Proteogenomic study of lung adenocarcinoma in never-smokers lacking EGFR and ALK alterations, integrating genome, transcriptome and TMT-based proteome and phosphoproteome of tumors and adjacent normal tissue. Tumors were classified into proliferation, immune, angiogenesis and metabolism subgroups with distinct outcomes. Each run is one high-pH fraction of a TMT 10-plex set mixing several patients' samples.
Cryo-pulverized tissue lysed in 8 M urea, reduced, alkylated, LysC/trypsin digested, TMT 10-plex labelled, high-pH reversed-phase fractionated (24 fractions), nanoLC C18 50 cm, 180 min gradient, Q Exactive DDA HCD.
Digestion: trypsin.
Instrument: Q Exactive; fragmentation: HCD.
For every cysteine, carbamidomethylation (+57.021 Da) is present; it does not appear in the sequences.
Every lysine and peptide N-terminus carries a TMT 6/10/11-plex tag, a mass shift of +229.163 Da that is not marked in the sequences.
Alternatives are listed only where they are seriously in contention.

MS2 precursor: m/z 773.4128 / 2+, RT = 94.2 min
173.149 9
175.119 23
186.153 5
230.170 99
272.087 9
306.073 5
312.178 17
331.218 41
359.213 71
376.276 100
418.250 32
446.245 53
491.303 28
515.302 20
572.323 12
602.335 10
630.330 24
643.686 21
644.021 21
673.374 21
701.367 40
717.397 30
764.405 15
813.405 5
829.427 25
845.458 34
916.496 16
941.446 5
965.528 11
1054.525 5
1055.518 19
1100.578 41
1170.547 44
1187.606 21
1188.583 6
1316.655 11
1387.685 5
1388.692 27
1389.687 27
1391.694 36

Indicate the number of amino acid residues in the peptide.
11 amino acid residues.

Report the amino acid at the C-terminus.
K (lysine).

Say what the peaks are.
376.276 y1
491.303 y2
717.397 y4
845.458 y6
916.496 y7
1100.578 y9
1187.606 y10
359.213 b1
446.245 b2
630.330 b4
701.367 b5
829.427 b7
1055.518 b9
1170.547 b10
602.335 y3-H2O
331.218 a1
418.250 a2
515.302 a3
673.374 a5
764.405 precursor-H2O²⁺
230.170 tag ion

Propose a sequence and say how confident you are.
1. ESPSAAGPEDK 99%

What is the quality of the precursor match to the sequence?
The theoretical value, m/z 773.4117, yields a relative error of +1.5 ppm.

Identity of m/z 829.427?
The ion b7 accounts for m/z 829.427: the first 7 residues (ESPSAAG), charge 1+.